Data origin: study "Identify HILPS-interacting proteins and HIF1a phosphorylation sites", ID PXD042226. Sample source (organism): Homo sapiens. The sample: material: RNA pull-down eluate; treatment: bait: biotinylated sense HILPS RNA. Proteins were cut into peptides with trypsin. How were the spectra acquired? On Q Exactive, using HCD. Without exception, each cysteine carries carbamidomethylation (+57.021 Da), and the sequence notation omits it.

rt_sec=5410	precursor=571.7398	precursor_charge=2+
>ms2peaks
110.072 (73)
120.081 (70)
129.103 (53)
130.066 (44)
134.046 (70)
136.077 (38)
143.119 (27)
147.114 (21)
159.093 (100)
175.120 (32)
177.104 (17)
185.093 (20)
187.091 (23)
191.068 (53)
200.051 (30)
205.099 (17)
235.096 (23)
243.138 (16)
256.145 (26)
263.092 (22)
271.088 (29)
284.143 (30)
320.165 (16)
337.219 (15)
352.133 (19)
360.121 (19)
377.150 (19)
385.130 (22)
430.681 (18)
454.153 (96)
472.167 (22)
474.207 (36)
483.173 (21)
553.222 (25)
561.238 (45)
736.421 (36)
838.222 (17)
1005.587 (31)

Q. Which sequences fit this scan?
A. MMYGVSPWGD (prob. 0.99)

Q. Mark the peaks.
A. 134.046 -> y1 | 136.077 -> imm Y | 159.093 -> imm W | 191.068 -> y2 | 235.096 -> a2 | 263.092 -> b2 | 320.165 -> int. YGV | 377.150 -> y3 | 474.207 -> y4 | 483.173 -> b4 | 561.238 -> y5

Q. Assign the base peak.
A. m/z 159.093 is identified as imm W, representing the immonium ion of tryptophan.

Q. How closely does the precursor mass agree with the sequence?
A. The theoretical m/z is 571.7359, which gives an error of +6.8 ppm.

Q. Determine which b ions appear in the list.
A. b2 and b4.

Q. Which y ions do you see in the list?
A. y1, y2, y3, y4 and y5.